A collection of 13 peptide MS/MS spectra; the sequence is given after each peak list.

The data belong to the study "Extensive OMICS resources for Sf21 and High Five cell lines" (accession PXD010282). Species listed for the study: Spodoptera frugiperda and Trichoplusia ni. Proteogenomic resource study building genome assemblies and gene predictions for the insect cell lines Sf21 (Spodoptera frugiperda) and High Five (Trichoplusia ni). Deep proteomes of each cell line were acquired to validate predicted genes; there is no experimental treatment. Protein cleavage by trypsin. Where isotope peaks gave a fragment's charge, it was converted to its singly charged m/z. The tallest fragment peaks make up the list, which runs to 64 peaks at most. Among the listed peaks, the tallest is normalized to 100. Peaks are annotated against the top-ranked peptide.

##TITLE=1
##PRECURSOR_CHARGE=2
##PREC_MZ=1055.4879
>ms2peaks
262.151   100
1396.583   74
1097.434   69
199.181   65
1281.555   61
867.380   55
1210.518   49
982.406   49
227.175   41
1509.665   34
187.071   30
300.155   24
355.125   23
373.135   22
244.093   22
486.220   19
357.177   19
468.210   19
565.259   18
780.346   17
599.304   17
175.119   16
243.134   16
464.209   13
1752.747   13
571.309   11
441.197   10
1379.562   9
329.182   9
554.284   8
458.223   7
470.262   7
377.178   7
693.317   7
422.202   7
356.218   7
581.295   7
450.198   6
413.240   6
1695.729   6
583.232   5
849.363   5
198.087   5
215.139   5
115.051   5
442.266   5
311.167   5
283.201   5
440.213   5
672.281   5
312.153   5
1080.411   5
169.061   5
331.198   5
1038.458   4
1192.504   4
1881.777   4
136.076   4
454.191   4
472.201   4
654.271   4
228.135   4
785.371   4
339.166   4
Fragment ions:
y(1): 175.119
y(2): 262.151
y(3): 377.178
y(4): 464.209
y(5): 565.259
y(6): 693.317
y(7): 780.346
y(8): 867.380
y(9): 982.406
y(10): 1097.434
y(11): 1210.518
y(12): 1281.555
y(13): 1396.583
y(14): 1509.665
y(16): 1695.729
y(17): 1752.747
b(2): 227.175
b(3): 356.218
b(4): 413.240
b(5): 470.262
b(6): 599.304
y(8)-H2O: 849.363
y(10)-NH3: 1080.411
y(11)-H2O: 1192.504
y(13)-NH3: 1379.562
b(6)-H2O: 581.295
a(2): 199.181
a(5): 442.266
a(6): 571.309
GG internal: 115.051
EG-H2O internal: 169.061
EG internal: 187.071
LE-CO internal: 215.139
LE internal: 243.134
EGG internal: 244.093
LEG internal: 300.155
LEGG internal: 357.177
EGGE internal: 373.135
ID: LLEGGEIDALDDSSQTSDSR at M+2
Confidence in the match: 99%

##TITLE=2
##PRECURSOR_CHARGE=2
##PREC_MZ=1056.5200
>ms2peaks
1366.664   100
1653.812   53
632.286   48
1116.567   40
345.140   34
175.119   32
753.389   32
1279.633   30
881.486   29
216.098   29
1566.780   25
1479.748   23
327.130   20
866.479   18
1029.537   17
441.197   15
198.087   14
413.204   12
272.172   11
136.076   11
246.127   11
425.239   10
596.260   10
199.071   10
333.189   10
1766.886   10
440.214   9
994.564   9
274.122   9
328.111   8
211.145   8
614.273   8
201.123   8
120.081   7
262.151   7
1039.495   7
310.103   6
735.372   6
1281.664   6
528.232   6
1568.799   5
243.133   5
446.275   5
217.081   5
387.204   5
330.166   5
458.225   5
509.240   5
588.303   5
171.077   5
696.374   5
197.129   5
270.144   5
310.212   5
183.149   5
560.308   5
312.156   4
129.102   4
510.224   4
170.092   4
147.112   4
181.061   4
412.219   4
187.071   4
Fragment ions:
y(1): 175.119
y(2): 262.151
y(3): 333.189
y(4): 446.275
y(6): 696.374
y(7): 753.389
y(8): 866.479
y(9): 1029.537
y(10): 1116.567
y(11): 1279.633
y(12): 1366.664
y(13): 1479.748
y(14): 1566.780
y(15): 1653.812
y(16): 1766.886
b(2): 216.098
b(3): 345.140
b(4): 458.225
b(6): 632.286
y(7)-H2O: 735.372
b(2)-H2O: 198.087
b(2)-NH3: 199.071
b(3)-H2O: 327.130
b(3)-NH3: 328.111
b(4)-H2O: 440.214
b(4)-NH3: 441.197
b(5)-NH3: 528.232
b(6)-H2O: 614.273
IS internal: 201.123
SE internal: 217.081
EI internal: 243.133
SEI-H2O internal: 312.156
SEI internal: 330.166
Imm-Y: 136.076
ID: QSEISSISYSYLGSYLASR at M+1
Confidence in the match: 99%

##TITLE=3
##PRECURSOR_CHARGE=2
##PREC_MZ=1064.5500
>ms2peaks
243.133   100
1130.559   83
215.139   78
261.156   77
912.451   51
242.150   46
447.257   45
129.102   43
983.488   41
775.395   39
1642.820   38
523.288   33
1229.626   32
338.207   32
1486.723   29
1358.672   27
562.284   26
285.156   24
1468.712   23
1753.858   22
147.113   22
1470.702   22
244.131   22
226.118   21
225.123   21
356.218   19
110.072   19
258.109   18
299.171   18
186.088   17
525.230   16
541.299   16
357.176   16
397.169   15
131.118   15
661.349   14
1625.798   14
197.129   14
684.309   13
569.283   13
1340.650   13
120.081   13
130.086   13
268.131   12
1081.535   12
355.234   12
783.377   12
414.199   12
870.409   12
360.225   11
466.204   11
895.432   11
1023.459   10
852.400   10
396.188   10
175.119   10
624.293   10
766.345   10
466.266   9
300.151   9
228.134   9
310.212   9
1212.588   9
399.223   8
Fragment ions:
y(1): 147.113
y(2): 261.156
y(3): 360.225
y(4): 447.257
y(5): 562.284
y(6): 661.349
y(7): 775.395
y(8): 912.451
y(9): 983.488
y(10): 1130.559
y(11): 1229.626
y(12): 1358.672
y(13): 1486.723
y(15): 1642.820
b(2): 243.133
b(3): 356.218
b(5): 541.299
y(1)-H2O: 129.102
y(1)-NH3: 130.086
y(2)-NH3: 244.131
y(8)-NH3: 895.432
y(11)-NH3: 1212.588
y(12)-H2O: 1340.650
y(13)-H2O: 1468.712
y(15)-NH3: 1625.798
y(16)-NH3: 1753.858
b(2)-H2O: 225.123
b(3)-H2O: 338.207
b(4)-H2O: 466.266
b(5)-H2O: 523.288
a(2): 215.139
QG internal: 186.088
VQ internal: 228.134
LQ internal: 242.150
QE internal: 258.109
QGV internal: 285.156
LQG internal: 299.171
LLQ internal: 355.234
VQE internal: 357.176
GVQE internal: 414.199
HNVD internal: 466.204
Imm-H: 110.072
Imm-F: 120.081
ID: ELLQGVQEVFAHNVDSVNK at M+2
Confidence in the match: 99%

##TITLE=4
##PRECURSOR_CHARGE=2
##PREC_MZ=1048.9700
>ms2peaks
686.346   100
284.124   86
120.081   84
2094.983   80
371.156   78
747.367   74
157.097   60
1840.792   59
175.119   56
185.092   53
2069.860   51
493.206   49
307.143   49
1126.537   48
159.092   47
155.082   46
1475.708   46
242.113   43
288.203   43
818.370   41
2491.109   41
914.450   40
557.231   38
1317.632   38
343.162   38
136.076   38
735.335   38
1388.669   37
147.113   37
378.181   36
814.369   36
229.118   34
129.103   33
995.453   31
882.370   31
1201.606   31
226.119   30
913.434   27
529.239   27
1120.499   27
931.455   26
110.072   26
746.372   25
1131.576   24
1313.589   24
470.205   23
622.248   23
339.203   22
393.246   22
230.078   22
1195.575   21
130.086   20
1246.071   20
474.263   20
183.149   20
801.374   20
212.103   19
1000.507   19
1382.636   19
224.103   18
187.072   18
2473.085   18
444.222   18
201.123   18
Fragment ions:
y(1): 147.113
y(2): 307.143
y(3): 378.181
y(4): 493.206
y(5): 622.248
y(6): 735.335
y(7): 882.370
y(8): 995.453
y(10): 1195.575
b(2): 185.092
b(3): 242.113
b(4): 371.156
b(5): 557.231
y(1)-H2O: 129.103
y(1)-NH3: 130.086
y(7)-CH4SO: 818.370
y(8)-CH4SO: 931.455
y(10)-CH4SO: 1131.576
y(12)-CH4SO: 1317.632
y(13)-CH4SO: 1388.669
y(14)-CH4SO: 1475.708
b(3)-H2O: 224.103
a(2): 157.097
a(4): 343.162
a(5): 529.239
PGE internal: 284.124
PGEW internal: 470.205
Imm-W: 159.092
ID: SPGEWSAGESLLM[+15.9949]LEDAC[+57.0215]K at M+1
Confidence in the match: 99%

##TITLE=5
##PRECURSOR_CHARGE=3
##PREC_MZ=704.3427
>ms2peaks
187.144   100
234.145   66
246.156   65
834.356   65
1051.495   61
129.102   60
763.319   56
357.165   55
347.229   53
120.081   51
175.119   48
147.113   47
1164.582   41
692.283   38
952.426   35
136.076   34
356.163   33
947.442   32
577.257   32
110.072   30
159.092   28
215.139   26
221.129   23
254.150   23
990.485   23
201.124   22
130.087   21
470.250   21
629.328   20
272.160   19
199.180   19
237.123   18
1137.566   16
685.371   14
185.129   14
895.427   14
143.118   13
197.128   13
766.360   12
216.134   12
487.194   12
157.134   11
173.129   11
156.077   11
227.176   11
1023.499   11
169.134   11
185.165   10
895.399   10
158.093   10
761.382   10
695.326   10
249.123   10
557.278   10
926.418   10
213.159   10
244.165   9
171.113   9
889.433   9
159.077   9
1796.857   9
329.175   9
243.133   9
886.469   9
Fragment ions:
y(1): 175.119
y(2): 246.156
y(5): 577.257
y(6): 692.283
y(7): 763.319
y(8): 834.356
y(9): 947.442
y(18): 1796.857
b(7): 695.326
b(8): 766.360
b(9): 895.399
b(10): 952.426
b(11): 1051.495
b(12): 1164.582
y(1)-NH3: 158.093
a(11): 1023.499
Imm-H: 110.072
Imm-W: 159.092
ID: GAWTAAHAEGVLLAADESDAR
Confidence in the match: 99%

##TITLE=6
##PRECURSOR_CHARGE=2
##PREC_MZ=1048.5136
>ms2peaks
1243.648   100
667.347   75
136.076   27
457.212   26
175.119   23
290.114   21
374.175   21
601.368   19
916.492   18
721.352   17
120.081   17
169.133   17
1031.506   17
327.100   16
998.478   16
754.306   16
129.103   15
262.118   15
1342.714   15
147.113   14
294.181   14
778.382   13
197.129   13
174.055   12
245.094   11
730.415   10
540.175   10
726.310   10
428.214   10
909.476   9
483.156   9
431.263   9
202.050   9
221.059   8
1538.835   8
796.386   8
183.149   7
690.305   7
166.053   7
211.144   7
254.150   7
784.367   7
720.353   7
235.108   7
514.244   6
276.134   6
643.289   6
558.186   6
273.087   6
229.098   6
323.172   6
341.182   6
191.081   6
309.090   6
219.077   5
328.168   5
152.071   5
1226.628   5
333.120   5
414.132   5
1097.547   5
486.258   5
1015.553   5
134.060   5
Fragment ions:
y(1): 147.113
y(4): 431.263
y(6): 601.368
y(7): 730.415
y(8): 916.492
y(9): 1015.553
y(11): 1243.648
y(12): 1342.714
y(14): 1538.835
b(2): 327.100
b(3): 414.132
b(5): 558.186
b(7): 754.306
y(1)-H2O: 129.103
y(11)-NH3: 1226.628
b(2)-H2O: 309.090
b(4)-H2O: 483.156
b(5)-H2O: 540.175
a(7): 726.310
GPV internal: 254.150
VPM internal: 328.168
SGPV internal: 341.182
PMVW internal: 514.244
PMVWE internal: 643.289
Imm-Y: 136.076
ID: YM[+31.9898]SSGPVVPMVWEGLNAVK
Confidence in the match: 90%

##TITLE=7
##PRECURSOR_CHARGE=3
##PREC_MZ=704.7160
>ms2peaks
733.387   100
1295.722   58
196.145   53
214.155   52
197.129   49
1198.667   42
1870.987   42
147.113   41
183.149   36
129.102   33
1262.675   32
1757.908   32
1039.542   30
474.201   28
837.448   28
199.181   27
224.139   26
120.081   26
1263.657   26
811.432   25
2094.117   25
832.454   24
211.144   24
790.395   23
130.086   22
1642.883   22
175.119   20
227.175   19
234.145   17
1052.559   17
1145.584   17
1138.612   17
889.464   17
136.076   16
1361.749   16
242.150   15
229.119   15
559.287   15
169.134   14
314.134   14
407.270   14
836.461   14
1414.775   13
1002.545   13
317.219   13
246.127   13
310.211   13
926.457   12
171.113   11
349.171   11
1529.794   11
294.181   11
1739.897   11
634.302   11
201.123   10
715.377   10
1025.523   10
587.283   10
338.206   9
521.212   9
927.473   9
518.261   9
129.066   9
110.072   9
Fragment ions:
y(1): 147.113
y(3): 317.219
y(6): 733.387
y(7): 832.454
y(10): 1145.584
y(12): 1414.775
y(13): 1529.794
y(14): 1642.883
y(15): 1757.908
y(16): 1870.987
b(2): 242.150
y(1)-H2O: 129.102
y(1)-NH3: 130.086
y(4)-NH3: 518.261
y(6)-H2O: 715.377
y(15)-H2O: 1739.897
b(2)-H2O: 224.139
b(3)-NH3: 338.206
b(7)-H2O: 836.461
b(7)-NH3: 837.448
b(11)-H2O: 1262.675
b(11)-NH3: 1263.657
b(12)-H2O: 1361.749
b(15)-H2O++: 889.464
a(2): 214.155
VP-CO internal: 169.134
GI internal: 171.113
IP-CO internal: 183.149
VP internal: 197.129
LL-CO internal: 199.181
LD-CO internal: 201.123
IP internal: 211.144
LL internal: 227.175
LD internal: 229.119
PTD internal: 314.134
PTW[+31.9898]G internal: 474.201
PTW[+31.9898]GI internal: 587.283
ID: QLLDLDRIPTDVPTW[+31.9898]GIK
Confidence in the match: 90%

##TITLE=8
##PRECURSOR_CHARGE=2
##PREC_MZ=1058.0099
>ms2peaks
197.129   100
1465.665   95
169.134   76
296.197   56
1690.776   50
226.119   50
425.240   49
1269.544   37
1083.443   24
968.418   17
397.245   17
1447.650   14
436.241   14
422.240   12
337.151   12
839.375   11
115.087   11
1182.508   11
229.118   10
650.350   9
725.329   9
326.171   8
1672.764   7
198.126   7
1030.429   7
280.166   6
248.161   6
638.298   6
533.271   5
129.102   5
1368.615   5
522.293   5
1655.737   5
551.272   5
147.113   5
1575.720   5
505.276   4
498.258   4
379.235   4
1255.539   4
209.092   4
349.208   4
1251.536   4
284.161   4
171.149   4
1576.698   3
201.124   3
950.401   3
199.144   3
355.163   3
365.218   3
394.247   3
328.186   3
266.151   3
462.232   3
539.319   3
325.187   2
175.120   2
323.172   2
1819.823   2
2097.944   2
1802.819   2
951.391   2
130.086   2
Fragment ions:
y(1): 147.113
y(2): 248.161
y(3): 349.208
y(4): 436.241
y(5): 551.272
y(6): 638.298
y(7): 725.329
y(8): 839.375
y(9): 968.418
y(10): 1083.443
y(11): 1182.508
y(12): 1269.544
y(13): 1368.615
y(14): 1465.665
y(16): 1690.776
y(17): 1819.823
b(2): 197.129
b(3): 296.197
b(4): 425.240
b(5): 522.293
b(6): 650.350
y(1)-H2O: 129.102
y(1)-NH3: 130.086
y(9)-H2O: 950.401
y(9)-NH3: 951.391
y(12)-H2O: 1251.536
y(14)-H2O: 1447.650
y(15)-H2O: 1575.720
y(15)-NH3: 1576.698
y(16)-H2O: 1672.764
a(2): 169.134
a(4): 397.245
VV-CO internal: 171.149
PQ-CO internal: 198.126
VV internal: 199.144
VE-CO internal: 201.124
PQ internal: 226.119
VE internal: 229.118
PVS-H2O internal: 266.151
PVS internal: 284.161
PQP internal: 323.172
QPV internal: 325.187
VEP internal: 326.171
VVE internal: 328.186
EPQ-H2O internal: 337.151
EPQ internal: 355.163
PQPV internal: 422.240
PVSVD internal: 498.258
ID: PVVEPQPVSVDENSSDSTTK
Confidence in the match: 99%

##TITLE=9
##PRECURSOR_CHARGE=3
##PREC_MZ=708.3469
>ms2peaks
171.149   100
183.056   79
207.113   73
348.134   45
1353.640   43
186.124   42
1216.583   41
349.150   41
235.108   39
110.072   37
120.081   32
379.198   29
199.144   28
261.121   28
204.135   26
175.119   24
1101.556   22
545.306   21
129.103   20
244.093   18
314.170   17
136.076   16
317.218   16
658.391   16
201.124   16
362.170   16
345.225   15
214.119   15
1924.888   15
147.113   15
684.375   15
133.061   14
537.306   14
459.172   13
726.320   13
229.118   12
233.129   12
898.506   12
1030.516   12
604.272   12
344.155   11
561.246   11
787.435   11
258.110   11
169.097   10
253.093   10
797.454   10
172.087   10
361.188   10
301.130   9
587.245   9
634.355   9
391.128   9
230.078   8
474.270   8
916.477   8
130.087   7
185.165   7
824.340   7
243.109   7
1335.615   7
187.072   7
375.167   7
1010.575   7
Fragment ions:
y(1): 175.119
y(3): 345.225
y(4): 474.270
y(5): 545.306
y(6): 658.391
y(7): 787.435
y(8): 916.477
y(9): 1030.516
y(10): 1101.556
y(11): 1216.583
y(12): 1353.640
y(17): 1924.888
b(2): 199.144
b(3): 314.170
a(2): 171.149
DLDD internal: 459.172
Imm-H: 110.072
ID: VVDLDDLHDANEELAEAVR
Confidence in the match: 99%

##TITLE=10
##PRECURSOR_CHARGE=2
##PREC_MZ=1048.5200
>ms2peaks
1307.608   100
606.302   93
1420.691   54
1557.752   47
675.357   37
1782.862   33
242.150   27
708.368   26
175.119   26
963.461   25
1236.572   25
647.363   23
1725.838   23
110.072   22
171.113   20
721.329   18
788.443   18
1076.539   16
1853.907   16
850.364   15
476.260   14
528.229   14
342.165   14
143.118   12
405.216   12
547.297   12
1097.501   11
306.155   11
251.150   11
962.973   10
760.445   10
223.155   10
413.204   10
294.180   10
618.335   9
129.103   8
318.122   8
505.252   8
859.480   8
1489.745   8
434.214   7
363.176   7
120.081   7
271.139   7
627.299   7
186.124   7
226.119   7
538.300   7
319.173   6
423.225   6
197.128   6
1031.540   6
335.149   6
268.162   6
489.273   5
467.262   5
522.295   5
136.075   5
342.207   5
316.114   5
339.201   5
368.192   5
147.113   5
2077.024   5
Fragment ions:
y(1): 175.119
y(2): 335.149
y(5): 606.302
y(6): 721.329
y(7): 850.364
y(8): 963.461
y(9): 1076.539
y(10): 1236.572
y(11): 1307.608
y(12): 1420.691
y(13): 1557.752
y(15): 1725.838
y(16): 1782.862
y(17): 1853.907
y(18)++: 962.973
b(2): 171.113
b(3): 242.150
b(6): 467.262
b(7): 538.300
b(8): 675.357
b(9): 788.443
b(10): 859.480
b(15): 1489.745
y(2)-NH3: 318.122
a(2): 143.118
a(8): 647.363
a(9): 760.445
HI-CO internal: 223.155
AGP internal: 226.119
HI internal: 251.150
PAH internal: 306.155
GPAH internal: 363.176
Imm-H: 110.072
ID: AVAAGPAHIAC[+57.0215]LLEDGTIC[+57.0215]R at M+1
Confidence in the match: 90%

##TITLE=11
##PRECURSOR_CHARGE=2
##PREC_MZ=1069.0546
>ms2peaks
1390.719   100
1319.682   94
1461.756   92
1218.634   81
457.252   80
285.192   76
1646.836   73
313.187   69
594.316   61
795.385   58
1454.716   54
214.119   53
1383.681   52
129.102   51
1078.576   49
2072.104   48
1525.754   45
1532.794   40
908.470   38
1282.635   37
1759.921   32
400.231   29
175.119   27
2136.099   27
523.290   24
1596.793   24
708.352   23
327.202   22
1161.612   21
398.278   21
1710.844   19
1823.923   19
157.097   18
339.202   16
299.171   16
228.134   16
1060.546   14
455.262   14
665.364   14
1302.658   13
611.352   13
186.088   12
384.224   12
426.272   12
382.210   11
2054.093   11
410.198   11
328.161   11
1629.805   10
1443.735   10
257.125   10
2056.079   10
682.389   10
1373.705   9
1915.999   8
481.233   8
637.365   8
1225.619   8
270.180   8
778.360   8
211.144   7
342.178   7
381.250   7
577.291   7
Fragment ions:
y(1): 175.119
y(3): 400.231
y(4): 457.252
y(5): 594.316
y(6): 708.352
y(7): 795.385
y(8): 908.470
y(10): 1078.576
y(11): 1225.619
y(12): 1282.635
y(13): 1383.681
y(14): 1454.716
y(15): 1525.754
y(16): 1596.793
y(17): 1710.844
y(18): 1823.923
b(2): 157.097
b(3): 214.119
b(4): 313.187
b(5): 426.272
b(7): 611.352
b(8): 682.389
y(7)-NH3: 778.360
y(11)-CH4SO: 1161.612
y(12)-CH4SO: 1218.634
y(13)-CH4SO: 1319.682
y(14)-CH4SO: 1390.719
y(15)-CH4SO: 1461.756
y(16)-CH4SO: 1532.794
y(17)-CH4SO: 1646.836
y(18)-CH4SO: 1759.921
y(20)-CH4SO: 1915.999
b(6)-NH3: 523.290
b(8)-NH3: 665.364
a(2): 129.102
a(4): 285.192
a(5): 398.278
p: 2136.099
NA internal: 186.088
IN internal: 228.134
NAA internal: 257.125
GVI internal: 270.180
INA internal: 299.171
VIN internal: 327.202
NAAA internal: 328.161
GVIN internal: 384.224
ID: GVGVINAAATGM[+15.9949]GLLSNHGPQR at M+1
Confidence in the match: 99%

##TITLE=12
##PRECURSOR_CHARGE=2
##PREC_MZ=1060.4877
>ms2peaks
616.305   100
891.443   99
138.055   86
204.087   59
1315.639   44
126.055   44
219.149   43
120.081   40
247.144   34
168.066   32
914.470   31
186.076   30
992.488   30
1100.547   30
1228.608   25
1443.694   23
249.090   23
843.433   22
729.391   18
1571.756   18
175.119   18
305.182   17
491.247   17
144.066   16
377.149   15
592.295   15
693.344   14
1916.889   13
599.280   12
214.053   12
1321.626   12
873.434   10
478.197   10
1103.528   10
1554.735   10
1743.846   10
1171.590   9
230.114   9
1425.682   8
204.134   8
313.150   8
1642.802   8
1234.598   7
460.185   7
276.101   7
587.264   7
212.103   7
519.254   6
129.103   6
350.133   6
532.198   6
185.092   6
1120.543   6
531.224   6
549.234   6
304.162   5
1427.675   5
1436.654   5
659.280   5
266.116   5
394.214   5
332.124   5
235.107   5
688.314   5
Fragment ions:
y(1): 175.119
y(2): 304.162
y(4): 519.254
y(5): 616.305
y(6): 729.391
y(7): 843.433
y(8): 914.470
y(9): 1100.547
y(10): 1171.590
y(11): 1228.608
y(12): 1315.639
y(13): 1443.694
y(14): 1571.756
y(15): 1642.802
y(16): 1743.846
b(2): 249.090
b(3): 377.149
b(4): 478.197
b(5): 549.234
y(5)-NH3: 599.280
y(13)-H2O: 1425.682
y(14)-NH3: 1554.735
b(2)-CH4SO: 185.092
b(3)-CH4SO: 313.150
b(4)-H2O: 460.185
b(5)-H2O: 531.224
b(6)-H2O: 659.280
ID: TM[+15.9949]QTAQQSGAWANLPSQER
Confidence in the match: 90%

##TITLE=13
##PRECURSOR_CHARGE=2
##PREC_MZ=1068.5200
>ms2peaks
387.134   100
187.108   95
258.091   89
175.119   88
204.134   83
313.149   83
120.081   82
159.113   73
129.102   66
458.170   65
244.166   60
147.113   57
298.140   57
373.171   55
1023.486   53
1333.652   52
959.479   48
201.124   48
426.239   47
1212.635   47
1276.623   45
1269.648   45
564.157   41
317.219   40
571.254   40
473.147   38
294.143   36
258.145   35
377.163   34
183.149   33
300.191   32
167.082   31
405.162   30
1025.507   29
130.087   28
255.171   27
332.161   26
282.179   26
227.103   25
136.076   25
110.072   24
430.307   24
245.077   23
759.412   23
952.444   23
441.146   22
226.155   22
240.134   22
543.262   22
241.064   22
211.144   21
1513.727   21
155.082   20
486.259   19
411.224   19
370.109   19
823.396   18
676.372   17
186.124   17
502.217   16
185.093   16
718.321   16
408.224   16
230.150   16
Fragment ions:
y(1): 147.113
y(2): 204.134
y(3): 317.219
y(4): 430.307
y(6): 676.372
y(7): 823.396
y(8): 952.444
y(9): 1023.486
y(12): 1276.623
y(13): 1333.652
b(2): 187.108
b(3): 300.191
y(1)-H2O: 129.102
y(1)-NH3: 130.087
y(2)-H2O: 186.124
y(7)-CH4SO: 759.412
y(9)-CH4SO: 959.479
y(12)-CH4SO: 1212.635
y(13)-CH4SO: 1269.648
y(15)-CH4SO: 1513.727
b(3)-H2O: 282.179
b(5)-H2O: 426.239
a(2): 159.113
ISG-H2O internal: 240.134
ISG internal: 258.145
SGLD internal: 373.171
ID: SVISGLDEGPGVAEM[+15.9949]MDLLGK at M+2
Confidence in the match: 85%
Could also be: SVISGLDEGPGVAEMM[+15.9949]DLLGK at M+2 (prob. 5%)
The doubt is over which residue is modified.